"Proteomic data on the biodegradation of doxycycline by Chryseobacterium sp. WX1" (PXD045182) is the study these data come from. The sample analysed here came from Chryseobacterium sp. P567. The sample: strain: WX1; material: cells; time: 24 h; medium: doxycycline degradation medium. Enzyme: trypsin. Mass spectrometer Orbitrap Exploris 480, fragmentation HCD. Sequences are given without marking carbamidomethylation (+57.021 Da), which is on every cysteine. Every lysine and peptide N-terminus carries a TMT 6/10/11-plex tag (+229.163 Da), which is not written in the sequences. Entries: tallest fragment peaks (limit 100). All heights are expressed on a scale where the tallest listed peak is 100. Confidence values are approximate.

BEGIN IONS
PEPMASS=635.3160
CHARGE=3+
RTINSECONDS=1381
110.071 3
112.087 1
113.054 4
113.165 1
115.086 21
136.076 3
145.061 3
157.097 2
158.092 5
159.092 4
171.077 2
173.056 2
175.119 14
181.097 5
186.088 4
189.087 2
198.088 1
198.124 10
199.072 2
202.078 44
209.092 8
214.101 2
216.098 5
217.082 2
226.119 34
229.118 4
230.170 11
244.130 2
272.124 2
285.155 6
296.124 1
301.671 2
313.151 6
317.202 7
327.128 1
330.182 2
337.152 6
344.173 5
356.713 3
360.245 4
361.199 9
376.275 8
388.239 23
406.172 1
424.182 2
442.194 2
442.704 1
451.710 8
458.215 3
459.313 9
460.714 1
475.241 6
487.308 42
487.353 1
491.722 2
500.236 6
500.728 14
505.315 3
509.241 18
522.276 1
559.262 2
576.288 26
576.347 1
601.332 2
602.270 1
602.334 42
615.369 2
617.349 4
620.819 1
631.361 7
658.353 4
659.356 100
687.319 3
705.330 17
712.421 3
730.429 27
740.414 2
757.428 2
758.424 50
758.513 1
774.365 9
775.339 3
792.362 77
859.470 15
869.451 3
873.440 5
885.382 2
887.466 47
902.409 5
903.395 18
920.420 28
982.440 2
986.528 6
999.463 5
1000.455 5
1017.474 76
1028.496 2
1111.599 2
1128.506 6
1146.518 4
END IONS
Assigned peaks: y1 +R at 175.119, y2 +W at 361.199, y3 +N at 475.241, y4 +T at 576.288, y5 +E at 705.330, y6 +S at 792.362, y7 +Q at 920.420, y7 2+ at 460.714, y8 +P at 1017.474, y8 2+ at 509.241, y9 +E at 1146.518, b1 +S at 317.202, b2 +A at 388.239, b3 +V at 487.308, b4 +D at 602.334, b5 +G at 659.356, b6 +V at 758.424, b7 +E at 887.466, y1-NH3 at 158.092, y2-NH3 at 344.173, y3-NH3 at 458.215, y4-NH3 at 559.262, y5-H2O at 687.319, y6-NH3 at 775.339, y7-H2O at 902.409, y7-NH3 at 903.395, y7-H2O 2+ at 451.710, y8-H2O at 999.463, y8-NH3 at 1000.455, y8-H2O 2+ at 500.236, y8-NH3 2+ at 500.728, y9-H2O at 1128.506, b6-H2O at 740.414, b7-H2O at 869.451, a2 at 360.245, a3 at 459.313, a5 at 631.361, a6 at 730.429, a7 at 859.470, int. DG-CO at 145.061, int. GV at 157.097, int. DG at 173.056, int. SE-CO at 189.087, int. QS-H2O at 198.088, int. PQ-CO at 198.124, int. SE-H2O at 199.072, int. QS at 216.098, int. SE at 217.082, int. PQ at 226.119, int. VE at 229.118, int. VDG at 272.124, int. PQS at 313.151, int. EPQS at 442.194, imm(R-NH3) at 112.087, imm(W) at 159.092, cleaved tag at 230.170
Sequences that fit:
- SAVDGVEPQSETNWR, probability 99%
Mods: only the fixed ones; Chemical formula: C78[13C]4H127N22[15N]O29; Mass error: -0.7 ppm; Explained intensity: 81%; Backbone bonds with an ion: 14 of 14; Order taken from the database: none